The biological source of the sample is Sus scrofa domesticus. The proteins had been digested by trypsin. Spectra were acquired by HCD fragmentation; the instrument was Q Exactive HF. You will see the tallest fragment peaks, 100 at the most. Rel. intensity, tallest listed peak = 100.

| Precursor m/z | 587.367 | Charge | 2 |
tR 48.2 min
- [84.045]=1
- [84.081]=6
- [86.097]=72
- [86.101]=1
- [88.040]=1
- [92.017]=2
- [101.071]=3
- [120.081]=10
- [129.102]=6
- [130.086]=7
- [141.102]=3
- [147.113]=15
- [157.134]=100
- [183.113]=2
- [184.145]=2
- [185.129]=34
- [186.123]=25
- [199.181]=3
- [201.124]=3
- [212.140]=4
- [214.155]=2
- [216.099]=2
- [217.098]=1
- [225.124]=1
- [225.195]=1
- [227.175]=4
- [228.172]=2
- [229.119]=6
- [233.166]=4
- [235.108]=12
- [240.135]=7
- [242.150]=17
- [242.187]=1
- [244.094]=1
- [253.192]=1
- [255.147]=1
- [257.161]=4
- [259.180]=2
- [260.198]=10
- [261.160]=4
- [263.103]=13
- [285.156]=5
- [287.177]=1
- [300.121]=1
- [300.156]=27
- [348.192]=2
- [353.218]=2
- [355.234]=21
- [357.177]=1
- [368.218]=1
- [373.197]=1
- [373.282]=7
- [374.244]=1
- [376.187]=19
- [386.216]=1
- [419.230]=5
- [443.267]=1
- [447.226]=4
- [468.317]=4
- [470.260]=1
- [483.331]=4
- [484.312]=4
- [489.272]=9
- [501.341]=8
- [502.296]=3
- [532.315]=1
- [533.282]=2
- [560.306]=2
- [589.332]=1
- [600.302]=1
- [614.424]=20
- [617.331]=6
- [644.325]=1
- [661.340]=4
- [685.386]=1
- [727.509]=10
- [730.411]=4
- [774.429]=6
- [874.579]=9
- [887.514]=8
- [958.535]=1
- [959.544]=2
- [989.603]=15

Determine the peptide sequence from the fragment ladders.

The 2+ precursor at m/z 587.367 corresponds to a neutral mass of 1172.719 Da.

y ladder, read from the C-terminal end, beginning with water plus a proton (19.018):
y1 147.113: +128.095 = K
y2 260.198: +113.085 = L/I
y3 373.282: +113.084 = L/I
y4 501.341: +128.059 = Q
y5 614.424: +113.083 = L/I
y6 727.509: +113.085 = L/I
y7 874.579: +147.070 = F
y8 989.603: +115.024 = D
The whole peptide (MH+) lies 184.12 above the last y ion, matching a gap (could be A + L/I, in either order)

Series: b; read from: N-terminus; start: a proton (1.007):
b2 185.129: +184.122 = a gap (could be A + L/I, in either order)
b3 300.156: +115.027 = D
b4 447.226: +147.070 = F
b5 560.306: +113.080 = L/I

These steps get as far as <184.122>DFLLQLLK, leaving the gaps open. Leu and Ile weigh the same, so both are written L.

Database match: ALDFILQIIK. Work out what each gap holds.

184.122: AL, 184.121 by calculation
The peptide's calculated mass is 1172.717 Da.

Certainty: almost certain
Labelled peaks:
84.045,Q-NH3 immonium
84.081,K-NH3 immonium
86.097,L/I immonium
88.040,D immonium
101.071,Q immonium
120.081,F immonium
129.102,y1-H2O
130.086,y1-NH3
147.113,y1
157.134,a2
185.129,b2
199.181,IL-CO internal
201.124,LD-CO internal
214.155,LQ-CO internal
227.175,IL internal
229.119,LD internal
233.166,FI-CO internal
235.108,DF-CO internal
242.150,LQ internal
242.187,y2-H2O
260.198,y2
261.160,FI internal
263.103,DF internal
300.156,b3
355.234,ILQ internal
373.282,y3
374.244,FIL internal
376.187,LDF internal
419.230,a4
447.226,b4
468.317,ILQI internal
483.331,y4-H2O
484.312,y4-NH3
489.272,LDFI internal
501.341,y4
532.315,a5
560.306,b5
614.424,y5
727.509,y6
874.579,y7
989.603,y8